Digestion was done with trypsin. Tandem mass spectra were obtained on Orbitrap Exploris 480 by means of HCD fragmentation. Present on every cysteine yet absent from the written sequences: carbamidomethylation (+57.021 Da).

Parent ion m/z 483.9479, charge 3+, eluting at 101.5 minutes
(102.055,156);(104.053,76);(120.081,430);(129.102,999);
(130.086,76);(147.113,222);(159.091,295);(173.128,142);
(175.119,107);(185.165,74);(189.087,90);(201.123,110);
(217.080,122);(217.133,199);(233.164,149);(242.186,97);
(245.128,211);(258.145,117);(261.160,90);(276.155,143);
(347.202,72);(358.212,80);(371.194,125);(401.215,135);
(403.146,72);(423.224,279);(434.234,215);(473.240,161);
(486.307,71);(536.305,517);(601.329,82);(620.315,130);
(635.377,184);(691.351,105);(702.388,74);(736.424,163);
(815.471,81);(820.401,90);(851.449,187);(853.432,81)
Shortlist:
  LKPFIDTVLFEK, 99%
Chemical formula: C71H112N14O18
Intensity explained: 58%
Ion assignments:
102.055 → E immonium
120.081 → F immonium
129.102 → y1-H2O
130.086 → y1-NH3
147.113 → y1
242.186 → b2
258.145 → y2-H2O
276.155 → y2
358.212 → PFI internal
423.224 → y3
473.240 → PFID internal
486.307 → b4
536.305 → y4
635.377 → y5
736.424 → y6
815.471 → b7
851.449 → y7
Looks chimeric with: SEADLIEAWSTAR [z=3] - y1 175.119, b2 217.080, y3 347.202, b4 403.146, y4 434.234, y5 620.315, y6 691.351